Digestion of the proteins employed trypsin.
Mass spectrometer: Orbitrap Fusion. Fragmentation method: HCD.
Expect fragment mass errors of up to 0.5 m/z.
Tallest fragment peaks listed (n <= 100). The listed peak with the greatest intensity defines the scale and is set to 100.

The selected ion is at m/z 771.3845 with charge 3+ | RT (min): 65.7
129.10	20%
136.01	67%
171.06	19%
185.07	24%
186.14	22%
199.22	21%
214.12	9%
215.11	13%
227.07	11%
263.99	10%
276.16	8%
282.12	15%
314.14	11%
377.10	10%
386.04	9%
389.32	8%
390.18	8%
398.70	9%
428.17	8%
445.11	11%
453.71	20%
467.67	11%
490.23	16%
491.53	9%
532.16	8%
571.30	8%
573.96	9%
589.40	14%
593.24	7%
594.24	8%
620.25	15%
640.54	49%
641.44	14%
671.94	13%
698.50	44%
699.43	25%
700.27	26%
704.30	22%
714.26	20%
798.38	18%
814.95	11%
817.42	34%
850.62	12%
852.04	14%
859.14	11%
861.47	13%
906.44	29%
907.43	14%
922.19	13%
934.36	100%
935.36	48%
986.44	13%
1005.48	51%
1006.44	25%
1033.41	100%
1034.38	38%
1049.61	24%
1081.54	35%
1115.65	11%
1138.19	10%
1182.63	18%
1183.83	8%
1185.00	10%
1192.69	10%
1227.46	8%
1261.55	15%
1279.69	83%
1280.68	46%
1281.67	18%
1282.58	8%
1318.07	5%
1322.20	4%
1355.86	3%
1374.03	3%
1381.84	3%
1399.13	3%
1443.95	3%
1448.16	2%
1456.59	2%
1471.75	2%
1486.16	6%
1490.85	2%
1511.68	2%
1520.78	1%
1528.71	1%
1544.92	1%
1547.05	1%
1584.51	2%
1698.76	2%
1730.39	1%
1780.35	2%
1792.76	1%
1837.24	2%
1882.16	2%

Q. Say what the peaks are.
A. 276.16 y2+ +EK | 389.32 y3+ +L | 490.23 y4+ +T | 589.40 y5+ +V | 704.30 y6+ +D | 817.42 y7+ +I | 1081.54 y9+ +TY | 1182.63 y10+ +T | 1279.69 y11+ +P | 640.54 y11++ | 714.26 b6+ | 386.04 b7++ +G | 934.36 b8+ +Y | 467.67 b8++ | 1033.41 b9+ +V | 571.30 y5-H2O+ | 428.17 a4+ | 129.10 a1+ or y1-H2O+ | 1005.48 a9+ or y18-H2O++ | 136.01 imm. Y | 935.36 b8+ M+1 | 1034.38 b9+ M+1 | 1183.83 y10+ M+1 | 1280.68 y11+ M+1

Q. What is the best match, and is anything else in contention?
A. RQNGEEGYVPTTYIDVTLEK [0.99]

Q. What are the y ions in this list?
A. y2, y3, y4, y5, y6, y7, y9, y10 and y11.

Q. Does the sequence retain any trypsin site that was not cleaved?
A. The enzyme failed to cut after R1, giving a count of 1.